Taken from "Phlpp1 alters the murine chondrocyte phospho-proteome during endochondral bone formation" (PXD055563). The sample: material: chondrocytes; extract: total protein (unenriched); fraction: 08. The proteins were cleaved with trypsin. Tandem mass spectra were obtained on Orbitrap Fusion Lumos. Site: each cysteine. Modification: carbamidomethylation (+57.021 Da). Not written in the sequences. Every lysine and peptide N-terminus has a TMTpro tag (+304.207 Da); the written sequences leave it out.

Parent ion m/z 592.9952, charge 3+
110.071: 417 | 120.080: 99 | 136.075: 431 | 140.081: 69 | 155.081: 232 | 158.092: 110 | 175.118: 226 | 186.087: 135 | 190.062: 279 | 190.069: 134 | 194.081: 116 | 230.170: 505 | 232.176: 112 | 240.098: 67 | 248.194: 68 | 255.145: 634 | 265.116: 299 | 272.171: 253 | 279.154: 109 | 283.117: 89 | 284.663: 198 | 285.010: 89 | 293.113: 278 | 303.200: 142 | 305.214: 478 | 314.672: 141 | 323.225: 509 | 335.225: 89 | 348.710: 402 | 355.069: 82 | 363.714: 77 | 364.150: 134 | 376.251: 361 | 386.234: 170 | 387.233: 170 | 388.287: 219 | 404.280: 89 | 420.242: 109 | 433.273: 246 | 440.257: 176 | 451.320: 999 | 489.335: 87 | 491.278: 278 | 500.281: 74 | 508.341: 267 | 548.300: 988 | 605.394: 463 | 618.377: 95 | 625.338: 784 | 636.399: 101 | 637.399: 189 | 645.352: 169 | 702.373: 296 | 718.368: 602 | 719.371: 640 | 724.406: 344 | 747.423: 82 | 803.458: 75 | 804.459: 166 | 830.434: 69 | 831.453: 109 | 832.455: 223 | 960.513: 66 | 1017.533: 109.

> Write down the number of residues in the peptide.
Residue count: 14.

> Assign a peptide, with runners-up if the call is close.
GEPGGAGADGVPGK
How sure: 98%
Could also be: none close

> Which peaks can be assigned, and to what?
303.200 [y3++], 305.214 [intact tag], 451.320 [y1], 491.278 [b2], 508.341 [y2], 605.394 [y3], 645.352 [b4], 702.373 [b5], 830.434 [b7]

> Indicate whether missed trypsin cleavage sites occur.
No missed cleavages.

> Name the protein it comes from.
Collagen alpha-1(III) chain (Col3a1, P08121), residues 743 to 756.

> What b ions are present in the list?
b2, b4, b5 and b7.